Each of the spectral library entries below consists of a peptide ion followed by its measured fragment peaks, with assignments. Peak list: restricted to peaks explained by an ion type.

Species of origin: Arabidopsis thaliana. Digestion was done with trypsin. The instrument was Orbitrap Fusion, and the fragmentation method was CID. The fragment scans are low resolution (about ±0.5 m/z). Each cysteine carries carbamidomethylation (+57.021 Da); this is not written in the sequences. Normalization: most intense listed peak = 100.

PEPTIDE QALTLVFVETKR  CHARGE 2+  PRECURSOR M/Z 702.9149
533.32|25% "y_4"
609.38|22% "b_6-NH3"
632.22|52% "y_5"
633.09|16% "y_5 13C"
693.86|100% "parent-H2O(2+)"
779.40|63% "y_6"
878.37|33% "y_7"
Chance of being right: 0.99